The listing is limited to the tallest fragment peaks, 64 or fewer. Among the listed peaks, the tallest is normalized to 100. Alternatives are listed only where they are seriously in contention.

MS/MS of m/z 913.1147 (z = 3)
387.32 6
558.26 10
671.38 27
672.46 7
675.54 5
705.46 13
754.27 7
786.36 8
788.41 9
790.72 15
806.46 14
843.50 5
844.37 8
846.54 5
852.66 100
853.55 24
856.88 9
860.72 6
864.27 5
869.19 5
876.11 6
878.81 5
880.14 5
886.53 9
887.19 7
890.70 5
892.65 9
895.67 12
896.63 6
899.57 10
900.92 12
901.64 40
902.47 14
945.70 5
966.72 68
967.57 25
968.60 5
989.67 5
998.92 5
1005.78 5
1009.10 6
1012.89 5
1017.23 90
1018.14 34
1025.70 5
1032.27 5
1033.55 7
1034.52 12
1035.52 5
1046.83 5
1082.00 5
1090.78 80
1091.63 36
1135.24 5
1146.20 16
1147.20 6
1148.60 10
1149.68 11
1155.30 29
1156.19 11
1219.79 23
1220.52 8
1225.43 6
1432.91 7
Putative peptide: GLEEEFTIDPQEISHILDGNIPDR
Confidence: firm
Mods: none
Chemical formula: C119H185N31O43
Calculated monoisotopic mass: 2736.3243 Da
Error: -0.7 ppm
Intensity explained: 58%
Backbone bonds with an ion: 13 of 23
Measured neutral mass: 2736.322 Da
Order taken from the database: G1-L2, I8-D9, P10-E12, I13-S14, H15-I16, G19-I21, P22-R24
Fragment ions: y3 = 387.32, y6 = 671.38, y7 = 786.36, y8 = 899.57, y10 = 1149.68, y12++ = 675.54, y15++ = 852.66, y17++ = 966.72, y18++ = 1017.23, y19++ = 1090.78, y20++ = 1155.30, y21++ = 1219.79, y22+++ = 856.88, b5 = 558.26, b6 = 705.46, b7 = 806.46, b9 = 1034.52, y15-H2O++ = 843.50, y16-H2O++ = 900.92, y20-H2O++ = 1146.20, b7-H2O = 788.41, y6 M+1 = 672.46, b9 M+1 = 1035.52

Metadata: The material is from Magallana gigas. Cleaved with trypsin. MS2 resolution: low (0.5 m/z tolerance).